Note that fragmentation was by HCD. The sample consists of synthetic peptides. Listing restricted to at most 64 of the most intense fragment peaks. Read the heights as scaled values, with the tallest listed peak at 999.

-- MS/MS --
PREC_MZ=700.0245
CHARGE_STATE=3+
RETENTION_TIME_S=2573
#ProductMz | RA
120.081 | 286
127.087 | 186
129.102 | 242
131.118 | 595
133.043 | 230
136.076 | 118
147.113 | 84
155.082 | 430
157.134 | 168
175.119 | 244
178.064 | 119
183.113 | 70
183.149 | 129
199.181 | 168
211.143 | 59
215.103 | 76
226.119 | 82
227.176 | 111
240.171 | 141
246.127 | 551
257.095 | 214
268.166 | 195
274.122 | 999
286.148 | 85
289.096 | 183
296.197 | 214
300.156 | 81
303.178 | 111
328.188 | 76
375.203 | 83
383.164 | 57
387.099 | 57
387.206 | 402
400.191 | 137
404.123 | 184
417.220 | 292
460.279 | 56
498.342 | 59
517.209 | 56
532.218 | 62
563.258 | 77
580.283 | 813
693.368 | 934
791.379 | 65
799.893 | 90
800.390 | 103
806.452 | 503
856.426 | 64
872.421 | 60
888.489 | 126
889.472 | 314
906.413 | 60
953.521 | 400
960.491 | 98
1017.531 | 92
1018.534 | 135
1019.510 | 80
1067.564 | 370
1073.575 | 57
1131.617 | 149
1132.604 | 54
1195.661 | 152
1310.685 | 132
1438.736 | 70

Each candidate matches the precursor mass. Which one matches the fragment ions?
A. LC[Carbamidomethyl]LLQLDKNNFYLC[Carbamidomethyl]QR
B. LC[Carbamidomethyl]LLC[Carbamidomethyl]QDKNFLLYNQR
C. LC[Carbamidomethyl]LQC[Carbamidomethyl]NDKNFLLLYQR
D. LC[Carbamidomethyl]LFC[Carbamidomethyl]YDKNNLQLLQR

Answer B: LC[Carbamidomethyl]LLC[Carbamidomethyl]QDKNFLLYNQR. Matched b and y ions by option: 6 for A, 15 for B, 5 for C and 5 for D.

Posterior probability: 0.99
Annotation:
120.081: immonium F
133.043: immonium C(cam)
136.076: immonium Y
175.119: y1
199.181: internal-LL-28
227.176: internal-LL
246.127: a2
274.122: b2
286.148: y2-17
289.096: internal-C[Carbamidomethyl]Q
303.178: y2
375.203: internal-NFL
387.206: b3
400.191: y3-17
404.123: internal-C[Carbamidomethyl]QD
417.220: y3
517.209: internal-LC[Carbamidomethyl]QD
532.218: internal-C[Carbamidomethyl]QDK
563.258: y4-17
580.283: y4
693.368: y5
791.379: y12-17^2
799.893: y12^2
800.390: y12^2 isotope
806.452: y6
856.426: y13^2
953.521: y7
1067.564: y8
1195.661: y9
1310.685: y10
1438.736: y11